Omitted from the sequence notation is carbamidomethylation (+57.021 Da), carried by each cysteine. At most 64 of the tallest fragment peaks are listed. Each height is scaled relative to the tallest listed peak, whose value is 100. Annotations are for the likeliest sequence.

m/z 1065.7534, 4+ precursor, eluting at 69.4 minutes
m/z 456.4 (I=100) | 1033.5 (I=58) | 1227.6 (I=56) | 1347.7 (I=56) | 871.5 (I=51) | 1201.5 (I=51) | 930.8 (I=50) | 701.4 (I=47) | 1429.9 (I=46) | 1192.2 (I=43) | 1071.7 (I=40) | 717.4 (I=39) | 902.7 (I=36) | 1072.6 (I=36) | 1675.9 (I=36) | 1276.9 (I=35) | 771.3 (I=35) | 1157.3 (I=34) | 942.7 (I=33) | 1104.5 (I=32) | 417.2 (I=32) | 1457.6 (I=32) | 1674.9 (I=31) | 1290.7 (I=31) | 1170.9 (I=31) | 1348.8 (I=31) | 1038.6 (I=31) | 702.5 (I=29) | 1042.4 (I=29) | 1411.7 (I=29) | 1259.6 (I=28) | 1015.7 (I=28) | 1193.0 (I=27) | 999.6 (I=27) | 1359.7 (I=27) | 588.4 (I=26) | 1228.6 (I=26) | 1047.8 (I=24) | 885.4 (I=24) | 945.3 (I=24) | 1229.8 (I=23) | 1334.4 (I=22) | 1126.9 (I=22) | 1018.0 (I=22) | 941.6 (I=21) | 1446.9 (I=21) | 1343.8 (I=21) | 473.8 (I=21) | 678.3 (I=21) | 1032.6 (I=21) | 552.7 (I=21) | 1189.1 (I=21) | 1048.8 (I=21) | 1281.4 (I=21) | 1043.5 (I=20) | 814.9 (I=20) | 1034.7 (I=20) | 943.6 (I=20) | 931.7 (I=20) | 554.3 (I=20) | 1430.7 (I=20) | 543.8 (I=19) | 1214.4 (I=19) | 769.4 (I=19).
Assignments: 417.2 -> y4, 473.8 -> y8 2+, 554.3 -> y5, 717.4 -> y6, 941.6 -> y26 3+, 1033.5 -> y9, 1104.5 -> y10, 1290.7 -> y12, 1334.4 -> b25 2+, 1347.7 -> y13, 1348.8 -> y13 iso1, 1359.7 -> y38 3+, 1411.7 -> y26 2+, 1446.9 -> y14, 1457.6 -> b27 2+
ID: IAPGAHFTMGGLWVNYDHMSTIPGLFVGGEASNN[Deamidated]YHGANR, 60%; else IAPGAHFTMGGLWVNYDHMSTIPGLFVGGEASN[Deamidated]NYHGANR, 25%
The site of the modification is ambiguous.
Protein match: Succinate dehydrogenase (sdhA, A0A9X5LTU8)
Species: Cutibacterium granulosum

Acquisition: The sample was taken from Cutibacterium granulosum DSM 20700. Digestion: trypsin. Fragmentation was carried out by CID, with Orbitrap Fusion Lumos as the instrument. The fragment scans are low resolution (about ±0.5 m/z).